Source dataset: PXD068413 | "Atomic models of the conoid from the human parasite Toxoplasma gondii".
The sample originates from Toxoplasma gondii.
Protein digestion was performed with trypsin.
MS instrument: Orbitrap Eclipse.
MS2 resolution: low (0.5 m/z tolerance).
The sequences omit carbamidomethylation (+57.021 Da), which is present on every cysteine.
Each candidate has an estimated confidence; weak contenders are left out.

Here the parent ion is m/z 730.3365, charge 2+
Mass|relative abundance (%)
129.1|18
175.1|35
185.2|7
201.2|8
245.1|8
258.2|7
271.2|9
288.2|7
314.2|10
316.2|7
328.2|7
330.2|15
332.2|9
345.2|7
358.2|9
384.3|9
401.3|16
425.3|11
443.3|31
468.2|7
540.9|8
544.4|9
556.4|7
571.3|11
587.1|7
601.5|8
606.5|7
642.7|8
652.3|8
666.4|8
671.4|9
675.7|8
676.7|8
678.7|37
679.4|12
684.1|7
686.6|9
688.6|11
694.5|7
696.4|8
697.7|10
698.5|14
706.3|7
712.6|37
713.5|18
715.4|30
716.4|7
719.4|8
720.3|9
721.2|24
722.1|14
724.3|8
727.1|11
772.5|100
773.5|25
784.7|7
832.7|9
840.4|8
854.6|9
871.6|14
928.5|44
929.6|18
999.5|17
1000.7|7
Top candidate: ESDEAGVGPGSEGLR
Certainty: 99%
PTMs: none
Error: -0.1 ppm
Intensity explained: 49%
Bonds covered: 9 of 14
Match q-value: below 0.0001
Fragment matches:
- y1, 175.1
- y2-NH3, 271.2
- y2, 288.2
- b3-H2O, 314.2
- y3-NH3, 328.2
- b3, 332.2
- y3, 345.2
- y7++, 358.2
- b4-H2O, 443.3
- y5-NH3, 544.4
- b6-H2O, 571.3
- y6-NH3, 601.5
- y7, 715.4
- y7 M+1, 716.4
- p-H2O++, 721.2
- y8, 772.5
- y8 M+1, 773.5
- y9, 871.6
- y10, 928.5
- y10 M+1, 929.6
- y11, 999.5
- y11 M+1, 1000.7